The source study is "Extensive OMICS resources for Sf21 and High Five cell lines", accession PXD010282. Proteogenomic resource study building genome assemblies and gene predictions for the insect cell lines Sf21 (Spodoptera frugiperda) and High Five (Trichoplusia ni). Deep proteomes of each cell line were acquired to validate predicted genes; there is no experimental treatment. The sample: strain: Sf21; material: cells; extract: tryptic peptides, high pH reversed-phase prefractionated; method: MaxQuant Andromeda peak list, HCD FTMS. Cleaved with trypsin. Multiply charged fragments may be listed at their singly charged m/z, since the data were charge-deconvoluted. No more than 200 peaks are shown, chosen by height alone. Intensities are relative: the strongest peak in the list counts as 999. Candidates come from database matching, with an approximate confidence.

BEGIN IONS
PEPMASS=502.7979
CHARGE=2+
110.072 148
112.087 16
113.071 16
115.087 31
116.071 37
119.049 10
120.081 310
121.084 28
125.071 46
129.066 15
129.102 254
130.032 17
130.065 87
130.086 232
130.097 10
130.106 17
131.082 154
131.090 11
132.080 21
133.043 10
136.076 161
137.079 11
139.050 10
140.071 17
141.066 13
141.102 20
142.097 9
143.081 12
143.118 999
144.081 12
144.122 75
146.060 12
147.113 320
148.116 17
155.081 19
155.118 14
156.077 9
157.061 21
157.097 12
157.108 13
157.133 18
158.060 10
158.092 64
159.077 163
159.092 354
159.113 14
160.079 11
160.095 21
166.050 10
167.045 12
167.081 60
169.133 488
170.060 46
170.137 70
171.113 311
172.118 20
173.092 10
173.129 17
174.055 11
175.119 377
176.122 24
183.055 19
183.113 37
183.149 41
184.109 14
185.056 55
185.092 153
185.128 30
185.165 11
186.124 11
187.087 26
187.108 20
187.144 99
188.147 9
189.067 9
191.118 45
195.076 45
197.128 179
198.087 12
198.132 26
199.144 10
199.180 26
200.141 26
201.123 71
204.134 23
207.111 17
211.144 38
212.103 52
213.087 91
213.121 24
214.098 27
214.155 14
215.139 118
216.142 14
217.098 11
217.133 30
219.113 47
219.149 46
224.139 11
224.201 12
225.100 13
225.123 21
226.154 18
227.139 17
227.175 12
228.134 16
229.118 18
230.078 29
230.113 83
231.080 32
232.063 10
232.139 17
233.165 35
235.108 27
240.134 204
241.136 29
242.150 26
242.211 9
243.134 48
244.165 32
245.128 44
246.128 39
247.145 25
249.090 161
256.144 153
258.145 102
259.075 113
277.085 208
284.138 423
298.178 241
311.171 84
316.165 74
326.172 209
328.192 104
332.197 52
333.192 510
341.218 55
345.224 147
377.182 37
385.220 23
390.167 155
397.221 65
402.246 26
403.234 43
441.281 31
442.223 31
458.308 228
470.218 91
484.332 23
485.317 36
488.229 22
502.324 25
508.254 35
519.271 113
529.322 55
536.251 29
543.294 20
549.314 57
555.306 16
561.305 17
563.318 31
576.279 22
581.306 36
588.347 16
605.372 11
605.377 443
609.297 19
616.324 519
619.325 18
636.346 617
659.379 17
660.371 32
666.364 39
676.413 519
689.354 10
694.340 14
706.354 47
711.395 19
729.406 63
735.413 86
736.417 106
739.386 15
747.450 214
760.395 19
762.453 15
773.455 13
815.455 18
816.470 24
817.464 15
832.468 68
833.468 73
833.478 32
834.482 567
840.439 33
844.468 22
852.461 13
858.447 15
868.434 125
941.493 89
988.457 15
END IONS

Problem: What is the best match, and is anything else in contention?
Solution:
1. GLSAAFLAVR - near certain

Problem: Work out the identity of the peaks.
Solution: 175.12 y1, 345.22 y3, 458.31 y4, 605.38 y5, 676.41 y6, 747.45 y7, 834.48 y8, 171.11 b2, 258.15 b3, 660.37 b7, 157.11 y1-H2O, 158.09 y1-NH3, 441.28 y4-NH3, 588.35 y5-NH3, 816.47 y8-H2O, 240.13 b3-H2O, 311.17 b4-H2O, 143.12 a2, 212.10 internal SAA-H2O, 230.11 internal SAA, 332.20 internal AFL, 377.18 internal SAAF, 403.23 internal AAFL, 112.09 imm(R-NH3), 120.08 imm(F), 121.08 imm(F) isotope, 144.12 a2 isotope, 172.12 b2 isotope, 176.12 y1 isotope, 241.14 b3-H2O isotope

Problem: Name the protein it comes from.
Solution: Protein phosphatase methylesterase 1 (LOC118278094, A0A2H1X4G4, Spodoptera frugiperda), residues 326 to 335.